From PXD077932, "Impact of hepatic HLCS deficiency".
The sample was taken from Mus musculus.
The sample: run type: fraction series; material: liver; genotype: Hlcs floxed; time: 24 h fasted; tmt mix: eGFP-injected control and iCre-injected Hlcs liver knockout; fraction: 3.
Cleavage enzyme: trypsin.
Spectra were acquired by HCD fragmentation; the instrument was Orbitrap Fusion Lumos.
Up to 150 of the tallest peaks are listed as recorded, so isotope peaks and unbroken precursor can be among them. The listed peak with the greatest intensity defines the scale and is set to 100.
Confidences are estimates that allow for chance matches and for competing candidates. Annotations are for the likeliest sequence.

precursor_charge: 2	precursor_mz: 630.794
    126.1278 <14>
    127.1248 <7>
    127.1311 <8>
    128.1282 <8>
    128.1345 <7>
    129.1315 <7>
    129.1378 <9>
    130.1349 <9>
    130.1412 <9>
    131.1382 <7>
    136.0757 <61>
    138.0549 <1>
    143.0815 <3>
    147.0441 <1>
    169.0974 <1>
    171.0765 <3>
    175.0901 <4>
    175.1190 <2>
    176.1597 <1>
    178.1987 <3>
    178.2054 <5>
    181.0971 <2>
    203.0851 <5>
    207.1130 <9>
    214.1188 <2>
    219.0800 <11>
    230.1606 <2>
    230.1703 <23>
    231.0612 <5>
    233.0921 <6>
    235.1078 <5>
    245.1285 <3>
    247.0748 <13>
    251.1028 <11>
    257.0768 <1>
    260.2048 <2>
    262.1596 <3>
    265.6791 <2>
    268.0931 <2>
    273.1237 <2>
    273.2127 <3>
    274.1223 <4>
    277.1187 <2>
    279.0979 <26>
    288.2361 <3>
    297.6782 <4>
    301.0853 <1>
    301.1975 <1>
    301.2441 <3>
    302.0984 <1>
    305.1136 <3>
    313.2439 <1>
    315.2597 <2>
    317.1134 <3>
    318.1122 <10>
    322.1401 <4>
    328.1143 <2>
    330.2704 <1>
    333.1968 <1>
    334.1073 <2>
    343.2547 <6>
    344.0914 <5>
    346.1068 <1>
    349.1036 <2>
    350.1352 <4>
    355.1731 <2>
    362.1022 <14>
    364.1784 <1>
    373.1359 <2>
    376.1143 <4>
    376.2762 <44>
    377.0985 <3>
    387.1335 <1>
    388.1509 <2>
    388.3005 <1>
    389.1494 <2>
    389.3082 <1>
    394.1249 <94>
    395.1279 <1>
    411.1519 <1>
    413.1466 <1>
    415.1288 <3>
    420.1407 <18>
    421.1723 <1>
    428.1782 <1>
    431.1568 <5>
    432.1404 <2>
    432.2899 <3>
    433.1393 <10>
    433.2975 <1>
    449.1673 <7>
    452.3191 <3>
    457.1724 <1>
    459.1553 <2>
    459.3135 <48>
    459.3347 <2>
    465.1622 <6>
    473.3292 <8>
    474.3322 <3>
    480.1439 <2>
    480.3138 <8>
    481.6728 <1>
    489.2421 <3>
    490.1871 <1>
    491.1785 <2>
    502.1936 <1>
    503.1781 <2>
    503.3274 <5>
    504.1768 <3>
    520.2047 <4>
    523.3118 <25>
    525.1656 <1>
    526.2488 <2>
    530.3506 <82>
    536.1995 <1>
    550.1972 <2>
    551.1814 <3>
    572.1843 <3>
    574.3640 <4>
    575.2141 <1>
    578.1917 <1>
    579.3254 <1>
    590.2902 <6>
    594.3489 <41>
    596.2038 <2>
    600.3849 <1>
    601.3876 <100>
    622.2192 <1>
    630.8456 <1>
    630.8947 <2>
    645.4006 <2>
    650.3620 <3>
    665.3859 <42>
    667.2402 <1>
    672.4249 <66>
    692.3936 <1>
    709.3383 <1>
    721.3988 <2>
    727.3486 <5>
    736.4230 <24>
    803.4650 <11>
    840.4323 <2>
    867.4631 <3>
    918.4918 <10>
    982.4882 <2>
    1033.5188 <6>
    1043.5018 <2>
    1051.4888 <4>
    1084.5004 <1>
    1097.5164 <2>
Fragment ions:
126.1278: tag reporter
127.1248: tag reporter
127.1311: tag reporter
128.1282: tag reporter
128.1345: tag reporter
129.1315: tag reporter
129.1378: tag reporter
130.1349: tag reporter
130.1412: tag reporter
131.1382: tag reporter
136.0757: imm. Y
214.1188: internal AAA
230.1703: tag ion
251.1028: a2
274.1223: internal MAA
279.0979: b2
301.1975: y4-64^2
318.1122: internal DMA
333.1968: y4^2
362.1022: internal DDM
376.1143: b3-18
376.2762: y1
389.1494: internal DMAA
394.1249: b3
395.1279: b3 M+1
433.1393: internal DDMA
459.3135: y2-64
523.3118: y2
525.1656: b4
530.3506: y3-64
578.1917: b5-18
594.3489: y3
596.2038: b5
601.3876: y4-64
665.3859: y4
667.2402: b6
672.4249: y5-64
736.4230: y5
803.4650: y6-64
867.4631: y6
918.4918: y7-64
982.4882: y7
1033.5188: y8-64
1097.5164: y8
Sequence: YDDMAAAM[Oxidation]K[TMT6plex] (prob. 99%)
Mods: oxidation on M8 and a TMT 6/10/11-plex tag on K9 | Formula: C50[13C]4H86N11[15N]O18S2 | Intensity explained: 73% | Backbone bonds with an ion: 8 of 8 | Stretches of unproven order: none